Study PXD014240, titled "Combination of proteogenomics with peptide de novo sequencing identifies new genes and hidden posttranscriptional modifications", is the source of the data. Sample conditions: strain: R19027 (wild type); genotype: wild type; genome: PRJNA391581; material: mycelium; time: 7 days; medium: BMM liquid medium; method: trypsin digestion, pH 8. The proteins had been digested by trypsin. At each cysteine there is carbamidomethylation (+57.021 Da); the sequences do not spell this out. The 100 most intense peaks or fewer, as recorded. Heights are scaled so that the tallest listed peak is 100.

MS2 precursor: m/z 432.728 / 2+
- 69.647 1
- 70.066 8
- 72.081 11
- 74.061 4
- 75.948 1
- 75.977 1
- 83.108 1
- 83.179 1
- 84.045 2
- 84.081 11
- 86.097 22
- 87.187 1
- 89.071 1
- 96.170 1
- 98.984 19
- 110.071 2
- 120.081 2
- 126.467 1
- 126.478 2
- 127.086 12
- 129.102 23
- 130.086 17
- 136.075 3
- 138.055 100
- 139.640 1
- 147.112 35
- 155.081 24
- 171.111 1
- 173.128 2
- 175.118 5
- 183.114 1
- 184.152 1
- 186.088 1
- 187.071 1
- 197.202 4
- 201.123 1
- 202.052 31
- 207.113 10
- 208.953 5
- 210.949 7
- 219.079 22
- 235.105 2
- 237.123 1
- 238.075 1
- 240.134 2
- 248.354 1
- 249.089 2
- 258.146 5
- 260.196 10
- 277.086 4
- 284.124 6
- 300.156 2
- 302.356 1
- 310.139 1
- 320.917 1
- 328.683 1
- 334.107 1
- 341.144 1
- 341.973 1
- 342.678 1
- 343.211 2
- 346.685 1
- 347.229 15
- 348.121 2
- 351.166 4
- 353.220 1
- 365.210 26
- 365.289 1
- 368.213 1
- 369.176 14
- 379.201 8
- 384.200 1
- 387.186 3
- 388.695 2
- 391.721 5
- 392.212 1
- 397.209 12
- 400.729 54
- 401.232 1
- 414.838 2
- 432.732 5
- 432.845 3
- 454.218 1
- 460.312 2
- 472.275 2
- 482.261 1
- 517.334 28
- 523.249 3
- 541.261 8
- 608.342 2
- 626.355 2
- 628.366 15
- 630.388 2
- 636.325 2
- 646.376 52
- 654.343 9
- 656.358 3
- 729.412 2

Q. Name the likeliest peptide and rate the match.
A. {"AM[+15.9949]EGLSIK": 0.99}

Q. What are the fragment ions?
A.
147.112 → y1+
260.196 → y2+
347.229 → y3+
460.312 → y4+
517.334 → y5+
646.376 → y6+
397.209 → y7++
219.079 → b2+
348.121 → b3+
129.102 → y1-H2O+
130.086 → y1-NH3+
628.366 → y6-H2O+
729.412 → y7-CH4SO+
365.210 → y7-CH4SO++
388.695 → y7-NH3++
155.081 → b2-CH4SO+
284.124 → b3-CH4SO+
341.144 → b4-CH4SO+
541.261 → b6-CH4SO+
654.343 → b7-CH4SO+
400.729 → p-CH4SO++
240.134 → internal GLS-H2O
258.146 → internal GLS
300.156 → internal EGL
334.107 → internal M[+15.9949]EG
387.186 → internal EGLS
84.045 → immonium E-H2O
84.081 → immonium K-NH3
86.097 → immonium L/I
401.232 → p-CH4SO++ isotope